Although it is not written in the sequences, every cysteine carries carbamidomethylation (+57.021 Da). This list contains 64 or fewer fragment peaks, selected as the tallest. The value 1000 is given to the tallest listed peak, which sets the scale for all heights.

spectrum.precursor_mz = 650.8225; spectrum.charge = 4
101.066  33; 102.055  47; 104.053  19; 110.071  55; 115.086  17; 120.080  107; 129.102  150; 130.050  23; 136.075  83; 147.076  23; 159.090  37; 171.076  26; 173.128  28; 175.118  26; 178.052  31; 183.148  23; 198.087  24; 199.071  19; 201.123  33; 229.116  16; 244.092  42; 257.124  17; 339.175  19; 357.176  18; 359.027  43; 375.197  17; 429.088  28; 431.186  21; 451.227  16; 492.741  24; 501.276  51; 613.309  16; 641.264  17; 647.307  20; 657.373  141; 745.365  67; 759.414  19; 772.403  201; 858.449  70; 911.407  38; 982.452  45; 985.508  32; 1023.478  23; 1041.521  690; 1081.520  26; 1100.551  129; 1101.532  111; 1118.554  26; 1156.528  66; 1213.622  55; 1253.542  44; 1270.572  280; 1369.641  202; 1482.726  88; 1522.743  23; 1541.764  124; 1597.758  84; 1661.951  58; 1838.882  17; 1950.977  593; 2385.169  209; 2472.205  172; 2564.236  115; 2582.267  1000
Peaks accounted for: 175.12 (y1), 501.28 (y5), 657.37 (y6), 772.40 (y7), 492.74 (y9++), 1156.53 (y11), 1270.57 (y12), 1369.64 (y13), 1482.73 (y14), 1597.76 (y15), 1838.88 (y17), 2385.17 (y22), 2472.21 (y23), 1118.55 (b10), 1023.48 (y10-H2O), 1253.54 (y12-NH3), 198.09 (b2-H2O), 199.07 (b2-NH3), 745.37 (b7-NH3), 858.45 (b8-NH3), 985.51 (b9-H2O), 1100.55 (b10-H2O), 1101.53 (b10-NH3), 1213.62 (b11-H2O), 1541.76 (b14-H2O), 201.12 (internal DL-CO), 229.12 (internal DL), 244.09 (internal QD), 357.18 (internal LQD), 120.08 (imm F)
Putative peptide: QSGSFRVLQDLVNDGPDDRPAGTR (0.90)
Modifications: none
Elemental formula: C108H174N36O39
Mass error: -5.0 ppm
Intensity explained: 42%
Protein: PDZ and LIM domain protein 3 (Pdlim3, O70209)
Location: 201-224
Species: Mus musculus
Measured neutral mass: 2599.261 Da
Residues the ladder does not order: G3-V7, L8-Q9, D14-G15, P16-D17, P20-T23

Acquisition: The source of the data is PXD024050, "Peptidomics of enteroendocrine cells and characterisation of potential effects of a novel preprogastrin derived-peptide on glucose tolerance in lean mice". Sample origin: Mus musculus. Which protease was used? None; the peptides were measured undigested. Mass spectrometer: Q Exactive.